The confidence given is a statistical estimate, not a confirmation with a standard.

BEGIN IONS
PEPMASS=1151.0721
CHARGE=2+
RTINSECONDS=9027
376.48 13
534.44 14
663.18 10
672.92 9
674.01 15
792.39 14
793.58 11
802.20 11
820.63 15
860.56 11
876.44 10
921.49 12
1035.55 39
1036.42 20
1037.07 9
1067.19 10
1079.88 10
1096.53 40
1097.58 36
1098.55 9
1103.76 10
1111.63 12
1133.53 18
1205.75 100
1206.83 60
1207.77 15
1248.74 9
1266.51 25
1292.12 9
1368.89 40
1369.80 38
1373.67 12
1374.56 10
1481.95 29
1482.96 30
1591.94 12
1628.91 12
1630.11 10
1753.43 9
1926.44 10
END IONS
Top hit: ESDIDLFLYGLNEEEASK[+229.1629]
Conf.: very high, 99%
Modifications: a TMT 6/10/11-plex tag on K18 | Molecular formula: C99[13C]4H158N21[15N]O37 | Matched intensity: 67% | Bonds covered: 9 of 17 | Protein match: Ankyrin repeat protein (PAPYR_10338, A0ABQ8U654) | Protein positions: 152-169 | Species: Paratrimastix pyriformis
Explained peaks: y(9) 1205.75 | y(9) iso1 1206.83 | b(9) 1096.53 | y(10) 1368.89 | y(7) 1035.55 | y(10) iso1 1369.80 | y(11) iso1 1482.96 | y(11) 1481.95 | b(11) 1266.51 | y(7) iso1 1036.42 | b(7) 820.63 | y(5) or a(7) 792.39 | y(3) 534.44 | y(1) 376.48 | y(12) 1628.91 | y(6) 921.49 | y(4) 663.18 | y(12) iso1 1630.11 | b(11)-18 1248.74

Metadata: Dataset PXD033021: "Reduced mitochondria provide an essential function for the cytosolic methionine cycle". Species: Paratrimastix pyriformis. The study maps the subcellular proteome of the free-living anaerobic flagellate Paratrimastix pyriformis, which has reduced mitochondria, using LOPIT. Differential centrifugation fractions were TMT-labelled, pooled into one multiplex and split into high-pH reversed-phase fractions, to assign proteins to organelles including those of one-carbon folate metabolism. Experimental condition: material: cells; tmt channels: differential centrifugation subcellular fractions (LOPIT). Protein digestion was performed with trypsin. Fragment spectra were generated by CID and measured on Orbitrap Fusion. Fragment m/z values are accurate only to about 0.5.